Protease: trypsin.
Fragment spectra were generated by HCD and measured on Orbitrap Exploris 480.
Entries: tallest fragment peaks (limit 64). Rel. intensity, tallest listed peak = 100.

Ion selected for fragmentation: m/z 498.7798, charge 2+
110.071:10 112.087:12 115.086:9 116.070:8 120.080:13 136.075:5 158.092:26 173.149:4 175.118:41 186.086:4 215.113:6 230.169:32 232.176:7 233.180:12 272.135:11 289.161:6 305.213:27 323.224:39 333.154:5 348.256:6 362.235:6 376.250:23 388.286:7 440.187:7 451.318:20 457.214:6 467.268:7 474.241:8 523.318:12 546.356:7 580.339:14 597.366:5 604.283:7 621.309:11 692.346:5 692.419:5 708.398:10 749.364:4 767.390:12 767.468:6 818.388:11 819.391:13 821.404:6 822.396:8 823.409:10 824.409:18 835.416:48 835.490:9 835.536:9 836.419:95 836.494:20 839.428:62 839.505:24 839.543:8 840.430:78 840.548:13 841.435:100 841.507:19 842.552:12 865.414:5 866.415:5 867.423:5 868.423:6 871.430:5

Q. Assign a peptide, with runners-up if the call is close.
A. [TMTpro]-AFGQGGR
Match confidence: very strong, 98%

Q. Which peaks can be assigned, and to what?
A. 112.09 immonium R-NH3 | 120.08 immonium F | 158.09 y1-NH3 | 175.12 y1 | 215.11 y2-NH3 | 272.14 y3-NH3 | 289.16 y3 | 305.21 cleaved tag | 348.26 a1 | 376.25 b1 | 457.21 y5-NH3 | 474.24 y5 | 523.32 b2 | 580.34 b3 | 604.28 y6-NH3 | 621.31 y6 | 708.40 b4

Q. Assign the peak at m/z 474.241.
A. m/z 474.241 is labelled y5, which refers to the last 5 residues (GQGGR), charge 1+.

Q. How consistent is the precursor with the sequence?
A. Theory gives m/z 498.7809; the error is then -2.3 ppm.